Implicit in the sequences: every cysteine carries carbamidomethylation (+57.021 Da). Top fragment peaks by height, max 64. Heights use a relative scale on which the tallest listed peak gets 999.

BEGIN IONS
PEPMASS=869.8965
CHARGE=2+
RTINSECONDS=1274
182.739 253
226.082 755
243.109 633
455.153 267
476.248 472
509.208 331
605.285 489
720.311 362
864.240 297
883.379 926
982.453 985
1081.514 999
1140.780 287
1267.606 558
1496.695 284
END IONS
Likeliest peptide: NQNDSVVVYDENTNK 0.99
Modifications: none
Molecular formula: C71H111N21O30
Error: -1.2 ppm
Share of listed intensity explained: 85%
Bond coverage: 8 of 14
Precursor neutral mass: 1737.778 Da
Residues the ladder does not order: N1-Q2, N3-D4, S5-V6, N12-K15
Labelled peaks: 226.082 [b2-NH3], 243.109 [b2], 455.153 [b4-NH3], 476.248 [y4], 605.285 [y5], 720.311 [y6], 883.379 [y7], 982.453 [y8], 1081.514 [y9], 1267.606 [y11], 1496.695 [y13]

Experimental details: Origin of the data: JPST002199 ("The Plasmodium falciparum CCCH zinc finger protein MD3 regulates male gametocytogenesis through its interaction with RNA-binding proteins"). The study asks how the CCCH zinc finger protein MD3 controls male gametocyte development in Plasmodium falciparum. Proximity labelling (BioID) of MD3 in gametocytes, followed by mass spectrometry of the biotinylated proteins, was used to map its interaction network. Sample details: organism: Plasmodium falciparum. The peptides result from digestion with trypsin. Ions fragmented via HCD.